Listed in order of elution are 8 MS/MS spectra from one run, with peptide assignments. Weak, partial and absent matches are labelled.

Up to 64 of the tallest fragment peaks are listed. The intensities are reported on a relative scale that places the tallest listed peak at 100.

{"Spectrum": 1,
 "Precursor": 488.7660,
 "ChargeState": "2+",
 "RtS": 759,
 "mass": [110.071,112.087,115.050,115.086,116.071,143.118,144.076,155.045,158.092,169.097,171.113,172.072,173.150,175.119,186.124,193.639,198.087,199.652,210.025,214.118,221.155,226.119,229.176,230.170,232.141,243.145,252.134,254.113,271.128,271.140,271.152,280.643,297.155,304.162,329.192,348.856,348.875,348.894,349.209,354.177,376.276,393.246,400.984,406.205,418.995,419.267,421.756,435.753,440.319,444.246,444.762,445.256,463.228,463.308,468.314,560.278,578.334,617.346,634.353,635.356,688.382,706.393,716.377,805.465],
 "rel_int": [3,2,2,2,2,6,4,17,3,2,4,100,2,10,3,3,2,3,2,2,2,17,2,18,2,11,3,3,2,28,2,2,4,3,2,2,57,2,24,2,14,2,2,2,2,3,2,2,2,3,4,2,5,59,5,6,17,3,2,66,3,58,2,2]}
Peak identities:
376.276 → y1 +K[+229.1629]
463.308 → y2 +S
578.334 → y3 +D
635.356 → y4 +G
706.393 → y5 +A
805.465 → y6 +V
172.072 → b2 +GN
271.140 → b3 +V
617.346 → y4-18
688.382 → y5-18
155.045 → b2-17
254.113 → b3-17
144.076 → a2
243.145 → a3
143.118 → internal VA-28
171.113 → internal VA
186.124 → internal NV-28
214.118 → internal NV
230.170 → cleaved tag
First choice: GNVAGDSK[+229.1629] [0.99]
Share of listed intensity explained: 67%
Residues the ladder does not order: G1-N2

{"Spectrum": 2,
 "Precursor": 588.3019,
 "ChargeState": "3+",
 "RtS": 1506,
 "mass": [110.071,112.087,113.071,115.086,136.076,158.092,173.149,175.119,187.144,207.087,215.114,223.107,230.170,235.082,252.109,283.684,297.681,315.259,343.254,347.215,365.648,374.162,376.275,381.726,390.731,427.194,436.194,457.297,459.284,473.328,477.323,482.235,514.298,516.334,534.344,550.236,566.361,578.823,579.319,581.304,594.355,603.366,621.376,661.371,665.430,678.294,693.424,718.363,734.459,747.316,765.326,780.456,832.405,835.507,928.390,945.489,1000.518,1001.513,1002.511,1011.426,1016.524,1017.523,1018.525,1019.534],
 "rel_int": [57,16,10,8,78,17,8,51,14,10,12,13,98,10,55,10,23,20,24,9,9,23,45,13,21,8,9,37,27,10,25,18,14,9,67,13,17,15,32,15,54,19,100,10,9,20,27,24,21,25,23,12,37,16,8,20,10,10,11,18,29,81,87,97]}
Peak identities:
376.275 → y1 +K[+229.1629]
477.323 → y2 +T
534.344 → y3 +G
621.376 → y4 +S
734.459 → y5 +L
835.507 → y6 +T
252.109 → b2 +HN
436.194 → b4 +PS
550.236 → b5 +N
678.294 → b6 +Q
765.326 → b7 +S
928.390 → b8 +Y
516.334 → y3-18
603.366 → y4-18
235.082 → b2-17
747.316 → b7-18
374.162 → b7-18^2+
1011.426 → b9-18
427.194 → internal PSNQ
110.071 → immonium H
136.076 → immonium Y
230.170 → cleaved tag
First choice: HNPSNQSYTLSGTK[+229.1629] [0.99]
Share of listed intensity explained: 43%
Residues the ladder does not order: H1-N2, P3-S4

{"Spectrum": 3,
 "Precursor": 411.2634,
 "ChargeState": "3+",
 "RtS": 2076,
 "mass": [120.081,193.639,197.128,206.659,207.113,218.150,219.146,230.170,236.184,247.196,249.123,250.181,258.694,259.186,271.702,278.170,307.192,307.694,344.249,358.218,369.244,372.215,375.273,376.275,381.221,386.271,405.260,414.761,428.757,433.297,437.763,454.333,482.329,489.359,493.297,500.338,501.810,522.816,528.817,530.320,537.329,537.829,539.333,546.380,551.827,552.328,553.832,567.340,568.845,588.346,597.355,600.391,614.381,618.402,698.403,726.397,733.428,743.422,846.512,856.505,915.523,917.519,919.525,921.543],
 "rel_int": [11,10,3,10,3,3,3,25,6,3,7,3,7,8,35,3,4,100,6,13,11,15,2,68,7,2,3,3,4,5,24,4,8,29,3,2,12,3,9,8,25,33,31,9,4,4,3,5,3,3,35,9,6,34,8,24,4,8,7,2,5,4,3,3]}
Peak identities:
376.275 → y1 +K[+229.1629]
489.359 → y2 +I
618.402 → y3 +E
437.763 → y6^2+ +AAN
500.338 → b3 +K[+229.1629]AA
614.381 → b4 +N
307.694 → b4^2+
743.422 → b5 +E
372.215 → b5^2+
856.505 → b6 +I
428.757 → b6^2+
600.391 → y3-18
482.329 → b3-18
597.355 → b4-17
726.397 → b5-17
405.260 → p-18^3+
230.170 → cleaved tag
First choice: K[+229.1629]AANEIK[+229.1629] [0.35]

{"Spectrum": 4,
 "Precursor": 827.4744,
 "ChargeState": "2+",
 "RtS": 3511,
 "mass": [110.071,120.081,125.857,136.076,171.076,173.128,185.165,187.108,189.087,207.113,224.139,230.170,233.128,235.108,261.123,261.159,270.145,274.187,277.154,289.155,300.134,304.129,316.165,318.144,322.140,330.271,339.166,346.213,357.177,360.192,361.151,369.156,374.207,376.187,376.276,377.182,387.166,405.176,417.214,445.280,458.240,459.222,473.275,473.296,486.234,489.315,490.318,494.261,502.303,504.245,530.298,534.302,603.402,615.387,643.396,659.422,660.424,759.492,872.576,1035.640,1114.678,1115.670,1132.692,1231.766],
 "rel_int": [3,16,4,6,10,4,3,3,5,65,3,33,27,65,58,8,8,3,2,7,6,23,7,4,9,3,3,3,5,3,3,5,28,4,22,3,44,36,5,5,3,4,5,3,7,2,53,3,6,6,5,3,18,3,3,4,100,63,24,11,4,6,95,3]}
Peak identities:
376.276 → y1 +K[+229.1629]
490.318 → y2 +N
603.402 → y3 +I
660.424 → y4 +G
759.492 → y5 +V
872.576 → y6 +I
1035.640 → y7 +Y
1132.692 → y8 +P
1231.766 → y9 +V
235.108 → b2 +SF
322.140 → b3 +S
473.296 → y2-17
643.396 → y4-17
1115.670 → y8-17
304.129 → b3-18
405.176 → b4-18
504.245 → b5-18
207.113 → a2
171.076 → internal ST-18
189.087 → internal ST
233.128 → internal PY-28
261.123 → internal PY
277.154 → internal YI
360.192 → internal VPY
374.207 → internal PYI
473.275 → internal VPYI
530.298 → internal PYIVG
120.081 → immonium F
136.076 → immonium Y
230.170 → cleaved tag
First choice: SFSTVPYIVGINK[+229.1629] [0.99]
Share of listed intensity explained: 81%
Residues the ladder does not order: S1-F2

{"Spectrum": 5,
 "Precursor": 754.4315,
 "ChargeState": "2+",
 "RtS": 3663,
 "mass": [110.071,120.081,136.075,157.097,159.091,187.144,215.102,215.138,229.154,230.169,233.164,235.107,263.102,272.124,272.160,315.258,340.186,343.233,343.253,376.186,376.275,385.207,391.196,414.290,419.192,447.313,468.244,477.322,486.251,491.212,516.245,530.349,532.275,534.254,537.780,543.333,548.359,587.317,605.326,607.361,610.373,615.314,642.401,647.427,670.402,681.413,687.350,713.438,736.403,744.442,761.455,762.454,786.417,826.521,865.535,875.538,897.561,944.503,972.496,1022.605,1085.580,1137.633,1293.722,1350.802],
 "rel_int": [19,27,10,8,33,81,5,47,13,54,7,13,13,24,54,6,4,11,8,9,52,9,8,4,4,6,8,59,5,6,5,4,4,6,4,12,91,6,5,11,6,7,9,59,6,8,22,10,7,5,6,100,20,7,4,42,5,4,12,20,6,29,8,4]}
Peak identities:
376.275 → y1 +K[+229.1629]
477.322 → y2 +T
548.359 → y3 +A
647.427 → y4 +V
762.454 → y5 +D
875.538 → y6 +I
1022.605 → y7 +F
1137.633 → y8 +D
1293.722 → y10 +GV
215.138 → b2 +TL
272.160 → b3 +G
486.251 → b5 +VD
530.349 → y3-18
744.442 → y5-18
468.244 → b5-18
615.314 → b6-18
187.144 → a2
157.097 → internal GV
215.102 → internal VD
235.107 → internal DF-28
263.102 → internal DF
272.124 → internal GVD
376.186 → internal DFI
385.207 → internal LGVD
419.192 → internal GVDF
491.212 → internal DFID
120.081 → immonium F
230.169 → cleaved tag
First choice: TLGVDFIDVATK[+229.1629] [0.99]
Share of listed intensity explained: 73%
Residues the ladder does not order: T1-L2

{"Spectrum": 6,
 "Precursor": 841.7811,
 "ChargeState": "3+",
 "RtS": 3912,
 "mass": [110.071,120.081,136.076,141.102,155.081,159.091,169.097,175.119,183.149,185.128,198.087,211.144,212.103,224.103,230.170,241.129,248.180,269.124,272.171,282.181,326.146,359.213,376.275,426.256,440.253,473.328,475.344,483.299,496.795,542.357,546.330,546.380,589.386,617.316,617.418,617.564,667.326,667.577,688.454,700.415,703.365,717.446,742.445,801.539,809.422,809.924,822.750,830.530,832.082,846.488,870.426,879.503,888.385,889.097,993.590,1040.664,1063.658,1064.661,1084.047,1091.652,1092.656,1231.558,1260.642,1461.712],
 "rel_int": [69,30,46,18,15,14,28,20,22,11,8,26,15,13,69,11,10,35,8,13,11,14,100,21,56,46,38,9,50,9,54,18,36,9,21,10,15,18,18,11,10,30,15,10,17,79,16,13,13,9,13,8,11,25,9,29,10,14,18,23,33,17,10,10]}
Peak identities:
376.275 → y1 +K[+229.1629]
475.344 → y2 +V
546.380 → y3 +A
617.418 → y4 +A
688.454 → y5 +A
801.539 → y6 +L
888.385 → b7
1231.558 → b10 +ITE
136.076 → immonium Y
159.091 → immonium W
230.170 → cleaved tag
First choice: VWSRDEDITEYQSILAAAVK[+229.1629] [0.90]
Share of listed intensity explained: 24%
Residues the ladder does not order: V1-D7, I8-E10, Y11-I14

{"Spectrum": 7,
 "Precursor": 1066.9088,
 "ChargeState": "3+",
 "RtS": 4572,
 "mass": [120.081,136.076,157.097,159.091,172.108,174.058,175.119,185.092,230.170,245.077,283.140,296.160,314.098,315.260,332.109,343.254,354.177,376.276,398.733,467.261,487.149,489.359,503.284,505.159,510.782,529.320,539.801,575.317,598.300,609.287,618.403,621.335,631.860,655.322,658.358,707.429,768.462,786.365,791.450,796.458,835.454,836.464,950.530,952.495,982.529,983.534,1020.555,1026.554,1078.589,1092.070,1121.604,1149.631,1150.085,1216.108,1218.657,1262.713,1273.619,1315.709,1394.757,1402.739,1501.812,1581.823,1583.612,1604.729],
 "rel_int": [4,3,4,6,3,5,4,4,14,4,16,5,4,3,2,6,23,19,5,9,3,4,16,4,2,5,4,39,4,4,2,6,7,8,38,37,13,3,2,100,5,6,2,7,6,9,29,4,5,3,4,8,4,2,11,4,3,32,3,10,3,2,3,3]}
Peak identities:
376.276 → y1 +K[+229.1629]
707.429 → y4 +PSF
836.464 → y5 +E
1020.555 → y7 +PS
510.782 → y7^2+
1121.604 → y8 +T
1218.657 → y9 +P
1315.709 → y10 +P
658.358 → y10^2+
1402.739 → y11 +S
1501.812 → y12 +V
343.254 → b1 +[+229.1629]-L
503.284 → b2 +C[+57.0215]
796.458 → b5 +PPV
950.530 → b7 +PG
1078.589 → b8 +Q
1149.631 → b9 +A
1262.713 → b10 +L
315.260 → a1
768.462 → a5
157.097 → internal SP-28
185.092 → internal SP
283.140 → internal PGQ
296.160 → internal PPT
354.177 → internal PGQA
467.261 → internal PGQAL
598.300 → internal PGQALM
609.287 → internal PPTPSE
120.081 → immonium F
230.170 → cleaved tag
First choice: [+229.1629]-LC[+57.0215]PPVPGQALMGM[+15.9949]VVSPPTPSEPSFK[+229.1629] with an M+1 precursor [0.55]; alternatively [+229.1629]-LC[+57.0215]PPVPGQALM[+15.9949]GMVVSPPTPSEPSFK[+229.1629] with an M+1 precursor [0.30]

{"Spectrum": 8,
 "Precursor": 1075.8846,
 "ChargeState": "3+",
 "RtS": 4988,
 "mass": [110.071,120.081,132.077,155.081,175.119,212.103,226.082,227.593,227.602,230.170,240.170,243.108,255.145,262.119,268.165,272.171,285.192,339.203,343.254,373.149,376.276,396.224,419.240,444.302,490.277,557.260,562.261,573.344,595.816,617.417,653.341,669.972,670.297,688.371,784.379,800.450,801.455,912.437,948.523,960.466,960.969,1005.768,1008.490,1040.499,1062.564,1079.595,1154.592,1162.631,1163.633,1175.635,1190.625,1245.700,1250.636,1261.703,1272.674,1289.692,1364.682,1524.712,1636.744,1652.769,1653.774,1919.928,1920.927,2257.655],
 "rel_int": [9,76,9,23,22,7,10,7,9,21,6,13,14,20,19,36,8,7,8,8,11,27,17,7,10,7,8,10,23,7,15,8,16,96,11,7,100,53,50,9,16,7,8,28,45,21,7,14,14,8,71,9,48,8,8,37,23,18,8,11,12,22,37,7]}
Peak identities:
175.119 → y1 +R
272.171 → y2 +P
419.240 → y3 +F
490.277 → y4 +A
653.341 → y5 +Y
784.379 → y6 +M
912.437 → y8 +GA
1040.499 → y9 +Q
1250.636 → y11 +PL
1364.682 → y12 +N
1524.712 → y13 +C[+57.0215]
1652.769 → y14 +Q
343.254 → b1 +[+229.1629]-L
444.302 → b2 +T
573.344 → b3 +E
688.371 → b4 +D
801.455 → b5 +L
948.523 → b6 +F
1062.564 → b7 +N
1190.625 → b8 +Q
1289.692 → b9 +V
255.145 → y2-17
1272.674 → b9-17
1162.631 → a8
1261.703 → a9
212.103 → internal NP
243.108 → internal NQ
262.119 → internal FN
339.203 → internal PLQ
396.224 → internal PLQG
120.081 → immonium F
230.170 → cleaved tag
1163.633 → a8 isotope
1653.774 → y14 isotope
First choice: [+229.1629]-LTEDLFNQVP[+15.9949]GIQC[+57.0215]NPLQGAMYAFPR with an M+1 precursor [0.90]
Share of listed intensity explained: 73%
Residues the ladder does not order: P10-I12, P16-L17, G19-A20

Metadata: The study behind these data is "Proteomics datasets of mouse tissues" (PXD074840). Organism(s): Mus musculus. Tissue-resolved proteome and N-glycoproteome atlas of adult male and female C57BL/6N mice across many tissues. Each tissue was analysed as a TMT 11-plex set of five males and five females plus a pooled reference. The sample: strain: C57BL/6N; sex: male and female mixed in TMT set. The digest was prepared with trypsin. The mass spectrometer used was Orbitrap Exploris 240, with HCD as the fragmentation method.